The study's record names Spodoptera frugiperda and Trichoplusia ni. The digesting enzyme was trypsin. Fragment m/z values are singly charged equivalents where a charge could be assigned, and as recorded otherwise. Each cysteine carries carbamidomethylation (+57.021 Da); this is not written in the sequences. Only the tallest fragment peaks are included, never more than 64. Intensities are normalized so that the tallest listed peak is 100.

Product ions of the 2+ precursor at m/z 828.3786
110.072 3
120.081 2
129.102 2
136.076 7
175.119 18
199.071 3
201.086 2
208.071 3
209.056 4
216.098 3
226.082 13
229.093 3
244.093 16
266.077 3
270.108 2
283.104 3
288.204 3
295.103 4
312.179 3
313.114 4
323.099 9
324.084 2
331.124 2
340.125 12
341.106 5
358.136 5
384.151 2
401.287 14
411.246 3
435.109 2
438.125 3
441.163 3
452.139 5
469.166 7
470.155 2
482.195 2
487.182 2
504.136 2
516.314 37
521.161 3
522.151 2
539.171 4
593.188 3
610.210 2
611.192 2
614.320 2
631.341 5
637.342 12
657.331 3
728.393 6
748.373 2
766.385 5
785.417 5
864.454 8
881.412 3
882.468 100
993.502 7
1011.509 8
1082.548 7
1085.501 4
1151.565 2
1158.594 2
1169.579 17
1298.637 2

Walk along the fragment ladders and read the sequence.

The precursor at m/z 828.3786, charge 2+, has a neutral mass of 1654.743 Da.

y series | from C-terminus | start H2O + H+ (19.018):
y1 175.119: +156.101 = R
y2 288.204: +113.085 = L/I
y3 401.287: +113.083 = L/I
y4 516.314: +115.027 = D
y5 631.341: +115.027 = tentatively D
y6 728.393: +97.052 = P
y7 785.417: +57.024 = G
y8 882.468: +97.051 = P
y9 1011.509: +129.041 = E
y10 1082.548: +71.039 = A
y11 1169.579: +87.031 = S
End of the y ladder to MH+: 486.17 = an unassigned stretch

Here is the b series, read from the N-terminus and starting from a proton (1.007):
b2 244.093: +243.086 = a gap that fits D + Q, or E + N, or G + W (order open)
b3 358.136: +114.043 = N
b4 487.182: +129.046 = E

Sequence with mass gaps: <gap 243.086>NESAEPGP<gap 115.027>DLLR. L stands for leucine or isoleucine, which have the same mass.

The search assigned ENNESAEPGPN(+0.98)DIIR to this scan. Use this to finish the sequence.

243.086 Da is EN, whose residues add up to 243.086.
115.027 Da is N(+0.98), whose residues add up to 115.027.
The peptide's calculated mass is 1654.743 Da.

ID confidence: 98%
Fragment assignments:
175.119	y1
201.086	int. AE
216.098	a2
226.082	b2-H2O
229.093	int. NN
244.093	b2
270.108	int. GPN(+0.98)
288.204	y2
313.114	int. NES-H2O
331.124	int. NES
340.125	b3-H2O
341.106	b3-NH3
358.136	b3
401.287	y3
469.166	b4-H2O
470.155	b4-NH3
487.182	b4
516.314	y4
614.320	y5-NH3
631.341	y5
728.393	y6
785.417	y7
864.454	y8-H2O
882.468	y8
993.502	y9-H2O
1011.509	y9
1082.548	y10
1151.565	y11-H2O
1169.579	y11